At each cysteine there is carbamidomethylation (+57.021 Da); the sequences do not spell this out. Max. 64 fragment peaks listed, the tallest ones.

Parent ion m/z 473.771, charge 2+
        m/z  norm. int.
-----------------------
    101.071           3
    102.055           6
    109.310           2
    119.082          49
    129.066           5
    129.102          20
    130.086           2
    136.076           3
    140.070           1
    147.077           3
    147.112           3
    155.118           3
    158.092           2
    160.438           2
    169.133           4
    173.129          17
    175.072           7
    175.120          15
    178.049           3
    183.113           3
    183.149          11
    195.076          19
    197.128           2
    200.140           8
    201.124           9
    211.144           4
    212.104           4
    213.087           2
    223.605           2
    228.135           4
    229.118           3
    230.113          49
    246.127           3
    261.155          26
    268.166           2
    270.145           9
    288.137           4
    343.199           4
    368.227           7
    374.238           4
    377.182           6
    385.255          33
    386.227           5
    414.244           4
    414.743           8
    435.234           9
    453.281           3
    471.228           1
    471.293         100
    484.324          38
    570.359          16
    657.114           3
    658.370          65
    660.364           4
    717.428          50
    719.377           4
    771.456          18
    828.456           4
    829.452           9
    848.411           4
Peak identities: 147.112 -> y1 +K; 261.155 -> y3 +GG; 374.238 -> y4 +I; 471.293 -> y5 +P; 570.359 -> y6 +V; 717.428 -> y7 +F; 230.113 -> b2 +TQ; 377.182 -> b3 +F; 129.102 -> y1-H2O; 130.086 -> y1-NH3; 828.456 -> y8-NH3; 212.104 -> b2-H2O; 213.087 -> b2-NH3; 228.135 -> int. IGG; 268.166 -> int. PIG; 101.071 -> Q immonium
Top hit: TQFVPIGGK
Confidence: 99%
Modified residues: none
Formula: C44H71N11O12
Calculated mass: 945.5284 Da
Backbone bonds with an ion: 6 of 8
Measured neutral mass: 945.527 Da

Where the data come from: Sample from Drosophila melanogaster. Conditions of this sample: strain: w1118; material: sperm from seminal vesicles; time: 7 days old; medium: cornmeal medium. Protease used: trypsin. Instrument used: Q Exactive.